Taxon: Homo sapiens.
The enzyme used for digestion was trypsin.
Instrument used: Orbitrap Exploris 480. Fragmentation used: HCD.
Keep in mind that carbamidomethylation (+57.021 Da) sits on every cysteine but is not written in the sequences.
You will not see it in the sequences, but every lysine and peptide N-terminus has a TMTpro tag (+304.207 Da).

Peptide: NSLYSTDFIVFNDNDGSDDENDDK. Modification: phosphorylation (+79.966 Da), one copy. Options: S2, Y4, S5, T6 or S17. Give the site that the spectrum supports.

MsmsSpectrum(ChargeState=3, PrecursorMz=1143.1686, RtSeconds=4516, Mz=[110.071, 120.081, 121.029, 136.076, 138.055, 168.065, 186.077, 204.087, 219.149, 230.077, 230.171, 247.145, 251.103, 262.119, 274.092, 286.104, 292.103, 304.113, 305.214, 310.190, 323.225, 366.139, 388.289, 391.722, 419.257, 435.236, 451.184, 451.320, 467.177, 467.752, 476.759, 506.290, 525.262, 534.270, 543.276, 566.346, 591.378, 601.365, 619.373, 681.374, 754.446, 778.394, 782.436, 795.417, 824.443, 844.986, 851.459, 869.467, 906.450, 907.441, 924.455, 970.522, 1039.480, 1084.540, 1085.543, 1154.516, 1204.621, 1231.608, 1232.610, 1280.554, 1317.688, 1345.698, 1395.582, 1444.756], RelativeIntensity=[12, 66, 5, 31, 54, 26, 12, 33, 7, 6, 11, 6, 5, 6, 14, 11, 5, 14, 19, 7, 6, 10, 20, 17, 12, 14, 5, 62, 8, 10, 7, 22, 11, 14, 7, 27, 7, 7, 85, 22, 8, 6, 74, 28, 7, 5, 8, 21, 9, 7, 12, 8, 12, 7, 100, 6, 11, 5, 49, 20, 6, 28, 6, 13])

b7+ at 1085.543, b8+ at 1232.610 and b9+ at 1345.698: consistent with S17, not with T6. The signal assigned to b7+ at 1085.543, b8+ at 1232.610 and b9+ at 1345.698 is compatible with S17 and not with S5. b4+ at 782.436, b7+ at 1085.543 and b8+ at 1232.610 can be explained by S17 but not by Y4. The modification resides on S17; written in full, NSLYSTDFIVFNDNDGS[Phospho]DDENDDK.

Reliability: firm, 99%
Labelled peaks:
- Imm-F, 120.081
- Imm-Y, 136.076
- internal VF-CO, 219.149
- internal ND, 230.077
- internal VF, 247.145
- internal YS, 251.103
- internal FN, 262.119
- internal STD-H2O, 286.104
- internal STD, 304.113
- tag ion, 305.214
- b1+, 419.257
- internal STDF, 451.184
- y1+, 451.320
- internal YSTD, 467.177
- b2+, 506.290
- y2+, 566.346
- a3+, 591.378
- b3-H2O+, 601.365
- b3+, 619.373
- y3+, 681.374
- a4+, 754.446
- y4-NH3+, 778.394
- b4+, 782.436
- y4+, 795.417
- b5-H2O+, 851.459
- b5+, 869.467
- y5-H2O+, 906.450
- y5-NH3+, 907.441
- y5+, 924.455
- b6+, 970.522
- y6+, 1039.480
- b7+, 1085.543
- y7+, 1154.516
- a8+, 1204.621
- b8+, 1232.610
- y9-H3PO4+, 1280.554
- b9+, 1345.698
- y10-H3PO4+, 1395.582
- b10+, 1444.756